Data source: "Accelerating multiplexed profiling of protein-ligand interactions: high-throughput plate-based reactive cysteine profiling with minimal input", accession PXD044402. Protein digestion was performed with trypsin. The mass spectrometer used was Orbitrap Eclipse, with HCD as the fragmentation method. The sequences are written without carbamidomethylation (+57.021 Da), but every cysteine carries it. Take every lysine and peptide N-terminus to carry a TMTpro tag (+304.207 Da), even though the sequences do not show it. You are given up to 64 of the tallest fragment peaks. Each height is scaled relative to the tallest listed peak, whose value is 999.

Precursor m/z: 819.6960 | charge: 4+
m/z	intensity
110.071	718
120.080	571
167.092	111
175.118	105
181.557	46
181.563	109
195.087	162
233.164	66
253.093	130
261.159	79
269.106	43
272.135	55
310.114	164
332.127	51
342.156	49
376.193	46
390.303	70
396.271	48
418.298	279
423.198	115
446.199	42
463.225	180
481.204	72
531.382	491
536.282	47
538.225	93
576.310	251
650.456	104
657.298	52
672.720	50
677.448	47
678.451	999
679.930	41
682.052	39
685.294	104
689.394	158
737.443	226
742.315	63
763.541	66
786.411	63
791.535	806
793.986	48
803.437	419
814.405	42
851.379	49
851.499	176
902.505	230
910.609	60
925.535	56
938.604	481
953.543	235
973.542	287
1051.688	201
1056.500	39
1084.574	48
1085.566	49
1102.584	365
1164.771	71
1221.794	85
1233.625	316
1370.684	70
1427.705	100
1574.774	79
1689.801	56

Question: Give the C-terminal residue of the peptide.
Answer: That is arginine (R).

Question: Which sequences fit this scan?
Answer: LLFIFLLGHDIDFGHMEAVNLLSSNR
Confidence in the match: near certain
Alternative assignments: nothing close

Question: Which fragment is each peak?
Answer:
y1: 175.12
y3: 376.19
y4: 463.23
y5: 576.31
y6: 689.39
y7: 803.44
y8: 902.51
y9: 973.54
y10: 1102.58
y11: 1233.63
y12: 1370.68
y13: 1427.71
y14: 1574.77
y15: 1689.80
y19++: 1056.50
b1: 418.30
b2: 531.38
b3: 678.45
b4: 791.54
b5: 938.60
b6: 1051.69
b7: 1164.77
b8: 1221.79
b9++: 679.93
b10++: 737.44
b11++: 793.99
b12++: 851.50
b14++: 953.54
y2-NH3: 272.14
y4-NH3: 446.20
y7-NH3: 786.41
y10-H2O: 1084.57
y10-NH3: 1085.57
a1: 390.30
a3: 650.46
a4: 763.54
a5: 910.61
int(GH-CO): 167.09
int(GH): 195.09
int(LF-CO): 233.16
int(HD): 253.09
int(LF): 261.16
int(HM): 269.11
int(GHD): 310.11
int(MEA): 332.13
int(FGH): 342.16
int(LGHD): 423.20
int(HDID): 481.20
imm H: 110.07
imm F: 120.08

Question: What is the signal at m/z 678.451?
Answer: The peak at m/z 678.451 is b3: the first 3 residues (LLF), charge 1+.